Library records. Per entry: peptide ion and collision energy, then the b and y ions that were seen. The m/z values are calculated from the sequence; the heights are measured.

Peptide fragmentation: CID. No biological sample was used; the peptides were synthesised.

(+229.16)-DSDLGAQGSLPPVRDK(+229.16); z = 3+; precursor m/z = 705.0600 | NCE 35
1197.715 10 (y9); 1173.595 100 (b10); 1140.694 20 (y8); 1060.511 80 (b9); 1053.662 20 (y7)
973.479 30 (b8); 940.578 290 (y6); 916.457 60 (b7); 884.991 220 (y15++); 869.452 230 (b15++)
843.525 40 (y5); 841.475 60 (y14++); 811.939 90 (b14++); 788.399 110 (b6); 783.962 999 (y13++)
746.472 40 (y4); 727.420 100 (y12++); 717.362 110 (b5); 698.909 100 (y11++); 663.391 80 (y10++)
660.340 110 (b4); 647.404 20 (y3); 599.361 90 (y9++); 570.851 40 (y8++); 547.256 549 (b3)
527.335 50 (y7++); 491.303 50 (y2); 470.793 370 (y6++); 432.229 30 (b2); 422.266 30 (y5++)
376.276 260 (y1); 345.197 80 (b1)

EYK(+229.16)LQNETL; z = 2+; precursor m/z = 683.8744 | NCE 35
1134.599 115 (b7); 1074.636 57 (y7); 1005.557 138 (b6); 891.514 390 (b5); 763.455 207 (b4)
717.378 241 (y6); 650.371 344 (b3); 619.353 678 (y8++); 618.327 999 (b8++); 604.294 276 (y5)
567.803 712 (b7++); 537.821 92 (y7++); 503.282 34 (b6++); 476.235 115 (y4); 446.260 11 (b5++)
382.231 11 (b4++); 362.192 23 (y3); 293.113 11 (b2); 233.150 92 (y2)

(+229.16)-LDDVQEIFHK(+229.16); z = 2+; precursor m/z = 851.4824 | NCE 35
1359.711 120 (y9); 1326.689 480 (b9); 1244.684 300 (y8); 1189.630 320 (b8); 1129.657 669 (y7)
1042.562 320 (b7); 1030.588 120 (y6); 929.478 509 (b6); 902.530 180 (y5); 800.435 160 (b5)
773.487 629 (y4); 680.359 30 (y9++); 672.377 170 (b4); 663.848 60 (b9++); 660.403 460 (y3)
573.308 999 (b3); 565.332 80 (y7++); 513.335 450 (y2); 458.281 400 (b2); 376.276 689 (y1)
343.254 60 (b1)

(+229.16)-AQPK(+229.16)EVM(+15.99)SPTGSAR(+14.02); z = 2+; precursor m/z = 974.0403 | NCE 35
1758.946 80 (b13); 1687.909 20 (b12); 1646.873 90 (y13); 1600.877 10 (b11); 1543.855 20 (b10)
1518.815 599 (y12); 1421.762 20 (y11); 1345.755 130 (b8); 1258.723 150 (b7); 1111.688 310 (b6)
1064.504 180 (y10); 1012.619 609 (b5); 935.461 430 (y9); 883.577 230 (b4); 879.977 230 (b13++)
844.458 140 (b12++); 836.393 150 (y8); 823.940 559 (y13++); 772.431 300 (b10++); 759.911 999 (y12++)
711.385 20 (y11++); 689.358 330 (y7); 673.381 50 (b8++); 629.865 20 (b7++); 602.326 340 (y6)
526.319 50 (b3); 429.266 579 (b2); 404.225 80 (y4); 347.204 20 (y3); 345.182 10 (y7++)
301.207 160 (b1)